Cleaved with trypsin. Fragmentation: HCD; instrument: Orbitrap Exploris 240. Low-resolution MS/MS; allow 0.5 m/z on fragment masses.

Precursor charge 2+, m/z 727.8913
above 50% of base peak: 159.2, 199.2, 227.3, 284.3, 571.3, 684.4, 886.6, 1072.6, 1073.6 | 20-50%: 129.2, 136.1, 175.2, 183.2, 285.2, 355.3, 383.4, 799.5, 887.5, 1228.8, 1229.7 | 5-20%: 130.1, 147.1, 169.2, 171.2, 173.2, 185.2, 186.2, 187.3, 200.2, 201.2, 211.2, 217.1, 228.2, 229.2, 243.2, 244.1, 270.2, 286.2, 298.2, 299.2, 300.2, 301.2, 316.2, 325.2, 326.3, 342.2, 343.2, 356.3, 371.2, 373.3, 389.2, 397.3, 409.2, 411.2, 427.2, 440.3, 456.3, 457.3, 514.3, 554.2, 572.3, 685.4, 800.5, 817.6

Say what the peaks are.
y1	175.2
y3	343.2
y5	457.3
y6	514.3
y7	571.3
y8	684.4
y9	799.5
y10	886.6
y11	1072.6
y13	1228.8
b2	227.3
b3	284.3
b4	383.4
y2-NH3	229.2
y3-H2O	325.2
y3-NH3	326.3
y5-NH3	440.3
a2	199.2
W immonium	159.2
y7 isotope	572.3
y8 isotope	685.4
y9 isotope	800.5
y10 isotope	887.5
y11 isotope	1073.6
y13 isotope	1229.7

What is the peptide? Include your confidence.
LLGVWSDIGGGGPAR
Conf.: very high

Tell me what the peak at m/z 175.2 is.
m/z 175.2 = y1; the last residue (R), charge 1+.